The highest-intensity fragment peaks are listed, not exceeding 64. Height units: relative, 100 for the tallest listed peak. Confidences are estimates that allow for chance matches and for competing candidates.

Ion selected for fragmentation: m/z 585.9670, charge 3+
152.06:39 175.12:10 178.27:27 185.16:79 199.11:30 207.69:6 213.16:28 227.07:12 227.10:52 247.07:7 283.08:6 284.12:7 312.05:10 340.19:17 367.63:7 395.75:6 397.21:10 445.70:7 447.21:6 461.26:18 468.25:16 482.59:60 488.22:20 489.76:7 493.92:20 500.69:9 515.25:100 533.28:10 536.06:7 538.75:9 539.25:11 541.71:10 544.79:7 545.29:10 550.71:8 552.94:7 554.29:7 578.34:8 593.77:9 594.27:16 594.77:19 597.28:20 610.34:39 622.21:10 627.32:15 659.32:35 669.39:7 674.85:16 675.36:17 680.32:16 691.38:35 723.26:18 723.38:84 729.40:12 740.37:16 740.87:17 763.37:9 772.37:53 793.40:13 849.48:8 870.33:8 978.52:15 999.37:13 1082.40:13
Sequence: VLPELQGKLT(+79.97)GM(+15.99)AFR
Reliability: 0.99
Modified residues: phosphorylation on T10 and oxidation on M12
Chemical formula: C75H127N20O24PS
Theoretical neutral mass: 1754.8790 Da
Mass error: +0.1 ppm
Matched intensity: 57%
Bonds covered: 6 of 14
Neutral mass: 1754.879 Da
Interpreted peaks:
y1	175.12
y5	597.28
y9++	538.75
y11++	659.32
y13++	772.37
y13+++	515.25
y14+++	552.94
b2	213.16
y5-CH4SO	533.28
y6-H3PO4	680.32
y7-H3PO4	793.40
y7-H3PO4++	397.21
y9-H3PO4	978.52
y9-H3PO4++	489.76
y10-H2O++	593.77
y10-NH3++	594.27
y11-H3PO4++	610.34
y11-CH4SO++	627.32
y12-H3PO4++	674.85
y13-H3PO4++	723.38
y13-CH4SO++	740.37
y13-H2O++	763.37
a2	185.16
int LPE	340.19
int PELQ	468.25
y9++ 13C	539.25
y10-NH3++ 13C	594.77
y12-H3PO4++ 13C	675.36
y13-CH4SO++ 13C	740.87

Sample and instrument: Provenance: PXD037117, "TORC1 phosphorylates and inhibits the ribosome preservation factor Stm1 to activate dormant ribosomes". The study covers Saccharomyces cerevisiae and Homo sapiens. Experimental condition: extract: phosphopeptides (Fe(III)-IMAC enrichment). Data were collected on Orbitrap Fusion Lumos.